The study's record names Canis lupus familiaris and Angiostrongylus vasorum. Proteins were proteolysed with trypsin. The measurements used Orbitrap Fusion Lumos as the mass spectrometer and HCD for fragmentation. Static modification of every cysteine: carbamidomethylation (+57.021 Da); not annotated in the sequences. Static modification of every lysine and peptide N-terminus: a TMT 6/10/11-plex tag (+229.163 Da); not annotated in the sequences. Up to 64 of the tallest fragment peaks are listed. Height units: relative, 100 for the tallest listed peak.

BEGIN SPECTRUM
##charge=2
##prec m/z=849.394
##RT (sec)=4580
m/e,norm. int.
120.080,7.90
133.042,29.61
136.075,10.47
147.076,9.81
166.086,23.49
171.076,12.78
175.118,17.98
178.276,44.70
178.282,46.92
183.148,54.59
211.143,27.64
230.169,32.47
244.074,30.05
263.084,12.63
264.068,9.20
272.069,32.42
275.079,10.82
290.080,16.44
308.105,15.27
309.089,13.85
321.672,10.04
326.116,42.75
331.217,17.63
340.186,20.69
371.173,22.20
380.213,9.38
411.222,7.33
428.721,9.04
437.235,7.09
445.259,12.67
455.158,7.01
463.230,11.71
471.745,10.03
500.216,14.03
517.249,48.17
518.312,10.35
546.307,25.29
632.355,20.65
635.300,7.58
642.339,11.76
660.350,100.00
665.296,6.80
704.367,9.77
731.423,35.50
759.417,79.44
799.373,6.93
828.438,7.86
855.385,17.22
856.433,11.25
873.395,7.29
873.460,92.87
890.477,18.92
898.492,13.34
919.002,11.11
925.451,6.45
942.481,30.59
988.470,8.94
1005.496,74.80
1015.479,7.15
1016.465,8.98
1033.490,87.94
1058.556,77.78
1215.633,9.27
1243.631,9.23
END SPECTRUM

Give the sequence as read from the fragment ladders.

With m/z 849.394 and charge 2+, the precursor has a neutral mass of 1696.773 Da.

From the C-terminus, the y series, with water plus one proton (19.018) as its origin:
y1 166.086: +147.068 = F
y2 326.116: +160.030 = C(+57.02)
y3 455.158: +129.042 = E
y5 665.296: +210.138 = a gap that fits L/I + P (order open)
Last y -> MH+ (whole peptide): 1032.48 = an unread stretch

b ladder, read from the N-terminal end, beginning with a proton (1.007):
b1 331.217: +330.210 = T with the terminal +229.16
b2 445.259: +114.042 = N
b3 546.307: +101.048 = T
b4 660.350: +114.043 = N
b5 759.417: +99.067 = V
b6 873.460: +114.043 = N
b7 1033.490: +160.030 = C(+57.02)
b9 1243.631: +210.141 = a gap that fits L/I + P (order open)
From the final b ion to the whole peptide (MH+ minus water): 436.14 = an unread stretch

These singly charged ions give only part of the sequence: TNTNVNC[210.141]ECF.

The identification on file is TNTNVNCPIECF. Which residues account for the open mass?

The gap of 210.141 is PI, calculated 210.137.
Whole peptide: calculated 1696.775 Da, measured 1696.773.

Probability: 0.99
Peak assignments: 660.35 (b4) | 873.46 (b6) | 1033.49 (b7) | 759.42 (b5) | 1005.50 (a7) | 326.12 (y2) | 731.42 (a5) | 230.17 (cleaved tag) | 133.04 (immonium C(cam)) | 546.31 (b3) | 166.09 (y1) | 371.17 (internal CPI) | 340.19 (internal PIE) | 632.36 (a4) | 331.22 (b1) | 308.11 (y2-H2O) | 500.22 (internal CPIE) | 445.26 (b2) | 642.34 (b4-H2O) | 856.43 (b6-NH3) | 518.31 (a3) | 1215.63 (a9) | 1243.63 (b9) | 1016.47 (b7-NH3) | 120.08 (immonium F) | 1015.48 (b7-H2O) | 455.16 (y3) | 665.30 (y5)